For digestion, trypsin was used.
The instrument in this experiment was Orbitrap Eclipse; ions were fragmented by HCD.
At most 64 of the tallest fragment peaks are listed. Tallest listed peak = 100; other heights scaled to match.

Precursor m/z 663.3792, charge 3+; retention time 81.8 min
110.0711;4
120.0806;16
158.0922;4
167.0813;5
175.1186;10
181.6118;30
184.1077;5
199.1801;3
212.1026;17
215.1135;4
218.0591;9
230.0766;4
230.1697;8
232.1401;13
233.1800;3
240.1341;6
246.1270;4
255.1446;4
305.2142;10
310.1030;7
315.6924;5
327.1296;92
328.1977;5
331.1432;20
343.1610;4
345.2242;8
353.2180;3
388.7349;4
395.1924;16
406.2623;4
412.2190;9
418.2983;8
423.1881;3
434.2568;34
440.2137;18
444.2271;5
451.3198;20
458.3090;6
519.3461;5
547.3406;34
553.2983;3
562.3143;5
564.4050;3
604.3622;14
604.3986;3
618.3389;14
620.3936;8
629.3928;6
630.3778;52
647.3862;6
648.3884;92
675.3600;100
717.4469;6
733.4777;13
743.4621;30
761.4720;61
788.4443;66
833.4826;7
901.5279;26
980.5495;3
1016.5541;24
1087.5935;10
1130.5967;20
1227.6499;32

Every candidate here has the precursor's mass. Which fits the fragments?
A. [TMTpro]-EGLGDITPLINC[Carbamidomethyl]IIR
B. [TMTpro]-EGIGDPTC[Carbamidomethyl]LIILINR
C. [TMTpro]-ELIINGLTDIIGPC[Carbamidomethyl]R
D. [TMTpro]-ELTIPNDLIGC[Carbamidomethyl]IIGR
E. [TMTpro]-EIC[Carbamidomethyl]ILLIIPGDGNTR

Best fit: D
b and y ion matches: 7 for A, 3 for B, 3 for C, 16 for D and 3 for E.

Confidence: 0.99
Marked peaks:
  675.3600 y6
  327.1296 internal PND
  648.3884 b3
  788.4443 y7
  761.4720 b4
  630.3778 b3-H2O
  434.2568 b1
  547.3406 b2
  1227.6499 y11
  743.4621 b4-H2O
  901.5279 y8
  1016.5541 y9
  331.1432 internal IGC[Carbamidomethyl]
  1130.5967 y10
  440.2137 internal IPND
  212.1026 internal PN
  618.3389 y5
  733.4777 a4
  232.1401 y2
  1087.5935 b7
  175.1186 y1
  305.2142 intact tag
  218.0591 internal GC[Carbamidomethyl]
  345.2242 y3
  620.3936 a3
  458.3090 y4
  184.1077 internal PN-CO
  444.2271 internal LIGC[Carbamidomethyl]
  519.3461 a2
  328.1977 y3-NH3
  158.0922 y1-NH3
  215.1135 y2-NH3
  343.1610 internal NDL
  406.2623 a1
  230.0766 internal ND
  553.2983 internal PNDLI